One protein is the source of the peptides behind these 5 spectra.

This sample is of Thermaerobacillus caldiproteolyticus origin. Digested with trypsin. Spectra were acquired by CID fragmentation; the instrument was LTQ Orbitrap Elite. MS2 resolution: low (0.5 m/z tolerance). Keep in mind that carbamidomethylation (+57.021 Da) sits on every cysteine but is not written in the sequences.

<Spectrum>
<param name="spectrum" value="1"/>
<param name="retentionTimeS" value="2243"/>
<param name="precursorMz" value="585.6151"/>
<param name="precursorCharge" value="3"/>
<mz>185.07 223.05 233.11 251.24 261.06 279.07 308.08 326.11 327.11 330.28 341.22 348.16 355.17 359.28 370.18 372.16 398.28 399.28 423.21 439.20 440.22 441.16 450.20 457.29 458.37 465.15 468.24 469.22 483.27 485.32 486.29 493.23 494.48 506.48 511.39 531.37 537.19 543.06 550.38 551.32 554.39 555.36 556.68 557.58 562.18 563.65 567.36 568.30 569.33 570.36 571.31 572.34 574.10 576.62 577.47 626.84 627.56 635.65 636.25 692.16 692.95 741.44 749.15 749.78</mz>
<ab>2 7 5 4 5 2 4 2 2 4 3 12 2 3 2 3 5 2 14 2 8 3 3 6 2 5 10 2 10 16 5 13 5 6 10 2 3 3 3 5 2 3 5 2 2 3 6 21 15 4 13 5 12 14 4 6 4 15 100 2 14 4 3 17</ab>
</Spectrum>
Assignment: AGENITGTTDSHPDAIR [99%]
Explained peaks: 359.28 = y3, 372.16 = b4, 423.21 = b9²⁺, 468.24 = b5-NH3, 469.22 = b5-NH3+i, 485.32 = b5, 486.29 = b5+i, 568.30 = b6-H2O, 571.31 = y5, 572.34 = y5+i, 636.25 = y12²⁺, 749.78 = y14²⁺

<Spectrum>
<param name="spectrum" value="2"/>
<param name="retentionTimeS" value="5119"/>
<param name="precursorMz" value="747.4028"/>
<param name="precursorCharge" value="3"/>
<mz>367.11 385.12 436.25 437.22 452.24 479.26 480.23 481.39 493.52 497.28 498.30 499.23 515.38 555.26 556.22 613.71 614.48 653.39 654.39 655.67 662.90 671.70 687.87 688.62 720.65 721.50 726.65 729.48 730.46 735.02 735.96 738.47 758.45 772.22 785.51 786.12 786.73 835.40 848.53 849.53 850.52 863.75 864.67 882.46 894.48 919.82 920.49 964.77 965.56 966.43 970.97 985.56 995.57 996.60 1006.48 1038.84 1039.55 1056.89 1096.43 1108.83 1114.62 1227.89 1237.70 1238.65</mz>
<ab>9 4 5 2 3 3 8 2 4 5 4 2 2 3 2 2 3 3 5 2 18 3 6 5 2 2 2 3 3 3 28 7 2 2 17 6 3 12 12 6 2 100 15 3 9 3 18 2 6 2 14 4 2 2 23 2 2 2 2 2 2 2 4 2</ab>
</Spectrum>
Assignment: QTATIGVTQIIEHPSLDAAFK [99%]
Explained peaks: 385.12 = b4-NH3, 436.25 = y4, 437.22 = y4+i, 497.28 = b5-H2O, 614.48 = y11²⁺, 653.39 = b7-H2O, 654.39 = b7-NH3, 735.02 = y13²⁺, 785.51 = y14²⁺, 835.40 = y15²⁺, 848.53 = y8, 849.53 = y8+i, 863.75 = y16²⁺, 882.46 = b9-H2O, 920.49 = y17²⁺, 970.97 = y18²⁺, 985.56 = y9, 995.57 = b10-H2O, 1006.48 = y19²⁺, 1114.62 = y10, 1237.70 = b12-H2O, 1238.65 = b12-H2O+i

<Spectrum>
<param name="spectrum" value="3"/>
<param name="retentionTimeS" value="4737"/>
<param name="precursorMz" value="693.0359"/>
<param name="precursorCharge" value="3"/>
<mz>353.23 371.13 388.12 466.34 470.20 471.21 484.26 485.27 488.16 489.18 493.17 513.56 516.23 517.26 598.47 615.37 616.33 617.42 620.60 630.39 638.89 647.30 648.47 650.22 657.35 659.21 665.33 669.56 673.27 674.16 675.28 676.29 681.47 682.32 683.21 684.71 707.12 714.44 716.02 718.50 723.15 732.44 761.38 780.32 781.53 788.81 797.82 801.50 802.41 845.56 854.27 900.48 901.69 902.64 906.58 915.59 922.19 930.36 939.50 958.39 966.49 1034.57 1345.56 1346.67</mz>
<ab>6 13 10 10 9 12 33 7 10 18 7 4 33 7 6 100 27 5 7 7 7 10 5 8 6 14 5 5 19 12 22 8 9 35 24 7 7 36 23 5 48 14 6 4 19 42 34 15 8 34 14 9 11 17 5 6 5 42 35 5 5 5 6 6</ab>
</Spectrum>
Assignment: TVGLIYNSGEQNSVVQIQK [99%]
Explained peaks: 353.23 = b4-H2O, 371.13 = b4, 388.12 = y3, 466.34 = b5-H2O, 484.26 = b5, 485.27 = b5+i, 516.23 = y4, 517.26 = y4+i, 615.37 = y5, 616.33 = y5+i, 638.89 = b12²⁺, 647.30 = b6, 648.47 = b6+i, 659.21 = y12²⁺, 673.27 = b13-H2O²⁺, 682.32 = b13²⁺, 714.44 = y6, 716.02 = y13²⁺, 723.15 = b14-H2O²⁺, 761.38 = b7, 781.53 = b15²⁺, 797.82 = y14²⁺, 801.50 = y7, 802.41 = y7+i, 845.56 = b16²⁺, 854.27 = y15²⁺, 901.69 = y16-H2O²⁺ or b17²⁺, 915.59 = y8, 1034.57 = b10, 1345.56 = b13-H2O, 1346.67 = b13-H2O+i

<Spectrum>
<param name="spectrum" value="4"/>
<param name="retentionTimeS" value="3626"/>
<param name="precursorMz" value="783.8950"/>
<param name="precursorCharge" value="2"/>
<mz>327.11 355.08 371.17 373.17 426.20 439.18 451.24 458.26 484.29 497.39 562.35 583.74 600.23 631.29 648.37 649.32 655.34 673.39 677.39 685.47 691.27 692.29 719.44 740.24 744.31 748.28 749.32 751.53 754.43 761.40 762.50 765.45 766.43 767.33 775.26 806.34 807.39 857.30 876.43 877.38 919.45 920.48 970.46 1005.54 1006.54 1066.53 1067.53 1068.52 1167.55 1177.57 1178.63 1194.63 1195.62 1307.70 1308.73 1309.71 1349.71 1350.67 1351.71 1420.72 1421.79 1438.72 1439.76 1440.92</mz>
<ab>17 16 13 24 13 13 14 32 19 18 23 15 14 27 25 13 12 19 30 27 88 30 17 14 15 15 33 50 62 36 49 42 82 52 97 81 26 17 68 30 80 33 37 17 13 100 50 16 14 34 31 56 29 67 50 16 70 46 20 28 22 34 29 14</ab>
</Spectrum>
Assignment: KMIQFIDEQTDAK [99%]
Explained peaks: 373.17 = b3, 484.29 = b4-NH3, 562.35 = y5, 631.29 = b5-NH3, 648.37 = b5, 649.32 = b5+i, 673.39 = y6-H2O, 691.27 = y6, 692.29 = y6+i, 761.40 = b6, 775.26 = precursor-H2O²⁺, 806.34 = y7, 807.39 = y7+i, 876.43 = b7, 877.38 = b7+i, 919.45 = y8, 920.48 = y8+i, 1005.54 = b8, 1006.54 = b8+i, 1066.53 = y9, 1067.53 = y9+i, 1194.63 = y10, 1195.62 = y10+i, 1307.70 = y11, 1308.73 = y11+i, 1349.71 = b11, 1350.67 = b11+i, 1420.72 = b12, 1421.79 = b12+i, 1438.72 = y12, 1439.76 = y12+i

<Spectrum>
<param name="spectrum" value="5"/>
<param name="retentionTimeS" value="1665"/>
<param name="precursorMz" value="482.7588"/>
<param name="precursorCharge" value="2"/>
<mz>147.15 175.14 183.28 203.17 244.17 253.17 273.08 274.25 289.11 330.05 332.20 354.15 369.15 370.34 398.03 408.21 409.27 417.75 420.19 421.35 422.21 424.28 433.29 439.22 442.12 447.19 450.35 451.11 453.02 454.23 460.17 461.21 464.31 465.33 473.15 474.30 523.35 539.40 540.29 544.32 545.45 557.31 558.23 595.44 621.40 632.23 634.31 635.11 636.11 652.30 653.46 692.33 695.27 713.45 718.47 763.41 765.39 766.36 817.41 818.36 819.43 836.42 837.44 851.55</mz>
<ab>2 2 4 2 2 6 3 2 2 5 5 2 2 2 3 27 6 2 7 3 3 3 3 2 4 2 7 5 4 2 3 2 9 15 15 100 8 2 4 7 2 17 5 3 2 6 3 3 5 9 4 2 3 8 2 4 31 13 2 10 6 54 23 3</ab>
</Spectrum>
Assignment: KALEDGGFK [99%]
Explained peaks: 147.15 = y1, 408.21 = y4, 409.27 = y4+i, 424.28 = b4-H2O, 523.35 = y5, 540.29 = b5-NH3, 557.31 = b5, 558.23 = b5+i, 634.31 = y6-H2O, 652.30 = y6, 765.39 = y7, 766.36 = y7+i, 818.36 = b8, 836.42 = y8, 837.44 = y8+i

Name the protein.
Putative ABC transport system substrate-binding protein (HNR31_001954, A0A7W0BY26).

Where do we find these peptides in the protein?
QTATIGVTQIIEHPSLDAAFK (39-59), KALEDGGFK (63-71), AGENITGTTDSHPDAIR (145-161), KMIQFIDEQTDAK (162-174), TVGLIYNSGEQNSVVQIQK (175-193).

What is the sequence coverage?
Sequence coverage is 24% (79 of 336 residues).